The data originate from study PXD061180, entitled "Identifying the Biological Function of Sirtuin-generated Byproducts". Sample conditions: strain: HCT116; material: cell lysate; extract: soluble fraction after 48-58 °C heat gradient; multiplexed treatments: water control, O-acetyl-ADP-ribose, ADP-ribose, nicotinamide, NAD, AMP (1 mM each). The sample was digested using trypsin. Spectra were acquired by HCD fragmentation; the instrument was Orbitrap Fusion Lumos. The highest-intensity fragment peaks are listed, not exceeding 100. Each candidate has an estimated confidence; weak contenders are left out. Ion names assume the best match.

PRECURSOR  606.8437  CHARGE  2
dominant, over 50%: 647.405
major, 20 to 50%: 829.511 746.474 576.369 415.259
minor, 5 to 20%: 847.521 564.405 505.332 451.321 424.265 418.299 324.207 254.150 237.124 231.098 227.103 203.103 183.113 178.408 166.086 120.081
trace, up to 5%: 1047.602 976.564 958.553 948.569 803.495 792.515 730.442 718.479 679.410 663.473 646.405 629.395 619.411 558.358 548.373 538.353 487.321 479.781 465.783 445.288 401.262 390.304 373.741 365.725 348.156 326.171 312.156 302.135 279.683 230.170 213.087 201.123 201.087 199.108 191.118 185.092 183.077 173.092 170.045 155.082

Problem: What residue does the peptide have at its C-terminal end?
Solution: The residue is phenylalanine (F).

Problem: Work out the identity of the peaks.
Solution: Imm-F at 120.08; y1 at 166.09; internal-EA-CO at 173.09; internal-EA-H2O at 183.08; internal-VT-H2O at 183.11; internal-EA at 201.09; internal-VT at 201.12; internal-TE-CO at 203.10; internal-TE-H2O at 213.09; internal-TE at 231.10; y2 at 237.12; internal-TEA at 302.14; y3-H2O at 348.16; a1 at 390.30; b1 at 418.30; b2-H2O at 487.32; b2 at 505.33; a3 at 548.37; b3-H2O at 558.36; b3 at 576.37; a4 at 619.41; b4-H2O at 629.40; b4 at 647.41; a5 at 718.48; b5 at 746.47; b6-H2O at 829.51; b6 at 847.52; a7 at 948.57; b7-H2O at 958.55; b7 at 976.56; b8 at 1047.60

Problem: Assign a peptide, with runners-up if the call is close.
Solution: [TMTpro]-LSAAVTEAF - near certain

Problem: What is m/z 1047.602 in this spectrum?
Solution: Peak at m/z 1047.602, assigned b8: the first 8 residues (LSAAVTEA), charge 1+.